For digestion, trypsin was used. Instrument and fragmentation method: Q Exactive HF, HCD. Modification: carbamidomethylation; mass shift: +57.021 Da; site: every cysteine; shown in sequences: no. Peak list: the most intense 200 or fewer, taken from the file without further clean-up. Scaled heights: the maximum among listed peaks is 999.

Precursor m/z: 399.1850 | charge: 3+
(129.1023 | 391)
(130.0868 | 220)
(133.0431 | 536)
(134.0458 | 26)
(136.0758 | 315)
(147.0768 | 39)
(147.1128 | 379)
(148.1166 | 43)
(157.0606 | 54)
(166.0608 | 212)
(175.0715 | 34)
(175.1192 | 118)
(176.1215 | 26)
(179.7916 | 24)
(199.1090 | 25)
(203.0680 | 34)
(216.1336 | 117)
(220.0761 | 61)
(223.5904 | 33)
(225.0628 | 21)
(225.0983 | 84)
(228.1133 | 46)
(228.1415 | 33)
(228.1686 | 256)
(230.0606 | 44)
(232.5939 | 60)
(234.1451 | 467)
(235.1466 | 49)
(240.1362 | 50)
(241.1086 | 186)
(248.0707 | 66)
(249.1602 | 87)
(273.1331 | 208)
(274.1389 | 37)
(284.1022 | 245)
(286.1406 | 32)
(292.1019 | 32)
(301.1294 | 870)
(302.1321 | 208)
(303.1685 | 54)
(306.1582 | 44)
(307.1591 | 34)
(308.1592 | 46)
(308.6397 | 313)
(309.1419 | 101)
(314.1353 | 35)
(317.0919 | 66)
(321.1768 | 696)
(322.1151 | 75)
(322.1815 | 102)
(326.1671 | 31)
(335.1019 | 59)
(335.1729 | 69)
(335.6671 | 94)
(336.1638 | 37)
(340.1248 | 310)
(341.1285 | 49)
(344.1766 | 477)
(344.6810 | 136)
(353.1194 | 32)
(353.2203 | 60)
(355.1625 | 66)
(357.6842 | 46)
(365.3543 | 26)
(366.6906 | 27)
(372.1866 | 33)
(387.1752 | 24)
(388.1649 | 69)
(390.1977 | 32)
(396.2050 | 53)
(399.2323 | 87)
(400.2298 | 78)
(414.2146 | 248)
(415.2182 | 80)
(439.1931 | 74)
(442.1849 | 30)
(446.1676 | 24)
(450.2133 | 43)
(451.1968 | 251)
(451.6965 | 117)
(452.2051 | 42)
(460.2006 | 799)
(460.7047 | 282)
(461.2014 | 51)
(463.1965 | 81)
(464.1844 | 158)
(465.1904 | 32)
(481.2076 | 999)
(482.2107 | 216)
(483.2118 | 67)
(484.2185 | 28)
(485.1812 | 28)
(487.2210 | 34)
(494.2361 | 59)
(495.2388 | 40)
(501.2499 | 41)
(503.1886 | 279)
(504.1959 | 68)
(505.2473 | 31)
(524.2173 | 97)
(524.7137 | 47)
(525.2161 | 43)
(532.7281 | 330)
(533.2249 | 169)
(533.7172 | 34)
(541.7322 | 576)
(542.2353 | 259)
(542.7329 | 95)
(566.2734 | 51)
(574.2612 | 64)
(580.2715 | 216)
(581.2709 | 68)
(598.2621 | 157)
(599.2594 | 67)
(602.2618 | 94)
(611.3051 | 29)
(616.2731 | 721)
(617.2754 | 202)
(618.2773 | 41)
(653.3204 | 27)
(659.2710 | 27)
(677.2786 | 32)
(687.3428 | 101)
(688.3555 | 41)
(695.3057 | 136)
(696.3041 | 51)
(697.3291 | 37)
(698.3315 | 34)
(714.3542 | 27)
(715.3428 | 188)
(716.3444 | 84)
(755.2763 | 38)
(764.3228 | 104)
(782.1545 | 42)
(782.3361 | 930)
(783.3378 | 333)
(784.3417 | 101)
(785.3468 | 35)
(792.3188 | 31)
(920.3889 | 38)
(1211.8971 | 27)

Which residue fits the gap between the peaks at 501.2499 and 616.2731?
They sit 115.0232 apart, and that matches aspartate (D) (residue mass 115.0269).

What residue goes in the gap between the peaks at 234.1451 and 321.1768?
The residue mass of serine (S) is 87.0320, which matches the gap of 87.0317.

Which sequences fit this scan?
{"LYHSDVCSSK": "99%"}

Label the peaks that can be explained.
129.1023 y1-18, 130.0868 y1-17, 133.0431 C(cam) immonium, 134.0458 C(cam) immonium 13C, 136.0758 Y immonium, 147.0768 int(SS-28), 147.1128 y1, 148.1166 y1 13C, 157.0606 int(SS-18), 175.0715 int(SS), 203.0680 int(SD), 216.1336 y2-18, 220.0761 int(CS-28), 225.0983 int(HS), 230.0606 int(CS-18), 232.5939 y4-17^2, 234.1451 y2, 235.1466 y2 13C, 241.1086 y4^2, 248.0707 int(CS), 249.1602 a2, 273.1331 int(YH-28), 274.1389 int(YH-28) 13C, 301.1294 int(YH), 302.1321 int(YH) 13C, 303.1685 y3-18, 308.6397 b5^2, 309.1419 b5^2 13C, 317.0919 int(CSS-18), 321.1768 y3, 322.1151 int(HSD-18), 322.1815 y3 13C, 335.1019 int(CSS), 340.1248 int(HSD), 341.1285 int(HSD) 13C, 388.1649 int(YHS), 396.2050 b3-18, 414.2146 b3, 415.2182 b3 13C, 439.1931 int(HSDV), 451.1968 y8-18^2, 451.6965 y8-18^2 13C, 460.2006 y8^2, 460.7047 y8^2 13C, 463.1965 y4-18, 464.1844 y4-17, 465.1904 y4-17 13C, 481.2076 y4, 482.2107 y4 13C, 483.2118 y4 13C2, 484.2185 y4 13C3, 501.2499 b4, 503.1886 int(YHSD), 504.1959 int(YHSD) 13C, 532.7281 y9-18^2, 533.2249 y9-18^2 13C, 541.7322 y9^2, 542.2353 y9^2 13C, 542.7329 y9^2 13C2, 580.2715 y5, 581.2709 y5 13C, 598.2621 b5-18, 616.2731 b5, 617.2754 b5 13C, 618.2773 b5 13C2, 687.3428 a6, 695.3057 y6, 696.3041 y6 13C, 697.3291 b6-18, 698.3315 b6-18 13C, 715.3428 b6, 716.3444 b6 13C, 764.3228 y7-18, 782.3361 y7, 783.3378 y7 13C, 784.3417 y7 13C2, 785.3468 y7 13C3

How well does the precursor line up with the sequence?
The m/z should be 399.1853 in theory, so the error is -0.6 ppm.

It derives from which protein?
Transmembrane serine protease 2 (TMPRSS2, A0A9L0T1K7), residues 225 to 234.